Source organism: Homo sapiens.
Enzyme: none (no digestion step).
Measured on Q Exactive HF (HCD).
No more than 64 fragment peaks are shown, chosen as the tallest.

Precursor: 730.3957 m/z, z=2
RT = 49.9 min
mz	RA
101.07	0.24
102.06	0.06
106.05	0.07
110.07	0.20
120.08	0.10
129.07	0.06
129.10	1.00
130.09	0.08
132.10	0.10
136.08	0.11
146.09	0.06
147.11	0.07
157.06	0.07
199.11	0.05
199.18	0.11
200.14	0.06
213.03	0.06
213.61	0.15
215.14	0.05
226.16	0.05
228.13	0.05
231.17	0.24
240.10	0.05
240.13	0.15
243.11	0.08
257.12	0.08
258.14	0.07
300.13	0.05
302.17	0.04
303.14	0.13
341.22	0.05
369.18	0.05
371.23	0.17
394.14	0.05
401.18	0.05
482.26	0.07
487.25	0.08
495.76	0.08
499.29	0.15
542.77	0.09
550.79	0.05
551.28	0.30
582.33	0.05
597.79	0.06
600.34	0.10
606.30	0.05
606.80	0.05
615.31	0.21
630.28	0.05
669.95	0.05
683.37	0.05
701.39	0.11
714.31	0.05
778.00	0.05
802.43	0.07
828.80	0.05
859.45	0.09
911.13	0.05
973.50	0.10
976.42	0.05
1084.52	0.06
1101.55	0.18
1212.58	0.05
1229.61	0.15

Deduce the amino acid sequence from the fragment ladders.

Given a precursor m/z of 730.3957 and a charge of 2+, the neutral mass equals 1458.777 Da.

b ions, from the N-terminus, starting at a proton (1.007):
b2 258.14: +257.13 = a gap that may be A + W, or E + K, or R + T (this step gives no order)
b3 371.23: +113.09 = L/I
b4 499.29: +128.06 = Q
b5 600.34: +101.05 = T
b6 701.39: +101.05 = T
b7 802.43: +101.04 = T
b8 859.45: +57.02 = G
b9 973.50: +114.05 = N
b10 1101.55: +128.05 = Q
b11 1229.61: +128.06 = Q
End of the b ladder to MH+ - H2O: 212.16 = a gap that may be L/I + V (this step gives no order)

Together the steps give (257.13 Da)LQTTTGNQQ(212.16 Da), with each open stretch written as its mass. L = Leu or Ile.

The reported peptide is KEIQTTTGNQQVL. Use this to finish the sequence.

KE accounts for the 257.13 gap (calc. 257.138).
VL accounts for the 212.16 gap (calc. 212.152).
Peptide mass: 1458.768 Da (calculated).

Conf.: 99%
Matched peaks: 132.10 y(1) | 231.17 y(2) | 258.14 b(2) | 371.23 b(3) | 499.29 b(4) | 600.34 b(5) | 701.39 b(6) | 802.43 b(7) | 859.45 b(8) | 973.50 b(9) | 487.25 b(9) 2+ | 1101.55 b(10) | 551.28 b(10) 2+ | 1229.61 b(11) | 615.31 b(11) 2+ | 341.22 y(3)-H2O | 240.13 b(2)-H2O | 482.26 b(4)-NH3 | 582.33 b(5)-H2O | 683.37 b(6)-H2O | 1084.52 b(10)-NH3 | 542.77 b(10)-NH3 2+ | 1212.58 b(11)-NH3 | 606.30 b(11)-H2O 2+ | 606.80 b(11)-NH3 2+ | 200.14 int QV-CO | 228.13 int QV | 243.11 int NQ | 257.12 int QQ | 300.13 int GNQ | 401.18 int TGNQ | 101.07 immonium Q | 102.06 immonium E